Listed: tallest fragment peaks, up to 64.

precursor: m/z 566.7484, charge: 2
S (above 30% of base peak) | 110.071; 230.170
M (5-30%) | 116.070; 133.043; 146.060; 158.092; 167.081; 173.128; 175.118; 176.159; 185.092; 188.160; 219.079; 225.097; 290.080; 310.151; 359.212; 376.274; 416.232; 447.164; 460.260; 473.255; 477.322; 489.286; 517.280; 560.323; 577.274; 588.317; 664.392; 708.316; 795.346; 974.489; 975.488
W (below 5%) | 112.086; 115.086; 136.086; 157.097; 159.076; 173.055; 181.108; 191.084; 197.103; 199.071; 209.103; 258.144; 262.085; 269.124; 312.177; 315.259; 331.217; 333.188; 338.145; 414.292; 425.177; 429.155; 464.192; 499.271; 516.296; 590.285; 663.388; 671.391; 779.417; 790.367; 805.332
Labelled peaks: 110.071 is immonium H; 112.086 is immonium R-NH3; 133.043 is immonium C(cam); 158.092 is y1-NH3; 175.118 is y1; 310.151 is a3; 338.145 is b3; 425.177 is b4; 447.164 is y3-NH3; 464.192 is y3; 577.274 is y4; 708.316 is y5; 795.346 is y6
Peptide call: (ac)-SAHSMLC(cam)ER
Chance of being right: 99%
Competing matches: none
Bond coverage: 5 of 8 | Protein's organism: Homo sapiens | Measured neutral mass: 1131.482 Da | Residues whose order the peaks leave open: S1-H3, C7-E8

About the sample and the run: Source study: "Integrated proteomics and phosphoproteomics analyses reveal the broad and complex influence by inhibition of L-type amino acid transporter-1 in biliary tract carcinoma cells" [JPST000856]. Species sampled: Homo sapiens. Sample conditions: strain: KKU-100; material: biliary tract cancer cells; extract: whole proteome. Proteins were cut into peptides with trypsin. The data come from Q Exactive.